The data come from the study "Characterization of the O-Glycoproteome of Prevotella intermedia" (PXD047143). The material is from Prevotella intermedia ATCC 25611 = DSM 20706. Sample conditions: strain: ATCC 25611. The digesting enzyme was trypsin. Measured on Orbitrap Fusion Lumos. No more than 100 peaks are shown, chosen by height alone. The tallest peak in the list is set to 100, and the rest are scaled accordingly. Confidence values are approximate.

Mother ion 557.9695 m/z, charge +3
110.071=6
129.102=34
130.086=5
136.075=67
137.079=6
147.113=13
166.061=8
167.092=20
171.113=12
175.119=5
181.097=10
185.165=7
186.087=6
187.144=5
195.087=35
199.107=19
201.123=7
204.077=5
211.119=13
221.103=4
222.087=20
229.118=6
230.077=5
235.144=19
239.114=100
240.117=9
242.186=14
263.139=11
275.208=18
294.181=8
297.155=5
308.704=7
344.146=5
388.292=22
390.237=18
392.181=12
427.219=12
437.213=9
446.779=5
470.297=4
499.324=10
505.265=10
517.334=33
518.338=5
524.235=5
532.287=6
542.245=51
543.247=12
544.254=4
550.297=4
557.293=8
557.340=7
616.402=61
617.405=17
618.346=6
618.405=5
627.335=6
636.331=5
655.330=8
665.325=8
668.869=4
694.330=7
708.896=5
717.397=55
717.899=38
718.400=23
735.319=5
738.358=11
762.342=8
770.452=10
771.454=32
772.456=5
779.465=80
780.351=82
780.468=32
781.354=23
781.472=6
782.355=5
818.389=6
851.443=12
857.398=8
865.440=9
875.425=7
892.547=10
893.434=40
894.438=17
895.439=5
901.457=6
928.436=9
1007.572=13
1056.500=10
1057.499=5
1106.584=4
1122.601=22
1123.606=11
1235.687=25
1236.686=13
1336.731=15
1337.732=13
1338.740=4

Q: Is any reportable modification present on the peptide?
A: No modifications to list.

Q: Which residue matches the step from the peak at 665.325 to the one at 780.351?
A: They sit 115.026 apart, and that matches aspartate (D) (residue mass 115.027).

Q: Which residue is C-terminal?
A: It is lysine (K).

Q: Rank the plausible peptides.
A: THPTIDDIYVELKK, 0.99

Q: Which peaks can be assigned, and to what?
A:
110.07  imm H
129.10  y1-H2O
130.09  y1-NH3
136.08  imm Y
137.08  imm Y isotope
147.11  y1
171.11  internal PT-CO
181.10  internal PT-H2O
199.11  internal PT
201.12  internal ID-CO
211.12  a2
221.10  b2-H2O
229.12  internal ID
235.14  internal YV-CO
239.11  b2
240.12  b2 isotope
242.19  internal LK
263.14  internal YV
275.21  y2
308.70  y5++
344.15  internal IDD
388.29  y3
390.24  y6++
392.18  internal DIY
427.22  internal PTID
437.21  b4
446.78  y7++
470.30  internal VELK
499.32  y4-H2O
505.27  internal IYVE
517.33  y4
518.34  y4 isotope
532.29  b5-H2O
542.25  internal PTIDD
543.25  internal PTIDD isotope
544.25  internal PTIDD 2nd isotope
550.30  b5
616.40  y5
617.41  y5 isotope
618.35  y10++
618.41  y5 2nd isotope
655.33  internal PTIDDI
665.33  b6
668.87  y11++
717.40  y12++
717.90  y12++ isotope
718.40  y12++ 2nd isotope
762.34  b7-H2O
779.47  y6
780.35  b7
780.47  y6 isotope
781.35  b7 isotope
781.47  y6 2nd isotope
782.36  b7 2nd isotope
865.44  a8
875.43  b8-H2O
892.55  y7
893.43  b8
894.44  b8 isotope
895.44  b8 2nd isotope
1007.57  y8
1056.50  b9
1057.50  b9 isotope
1122.60  y9
1123.61  y9 isotope
1235.69  y10
1236.69  y10 isotope
1336.73  y11
1337.73  y11 isotope
1338.74  y11 2nd isotope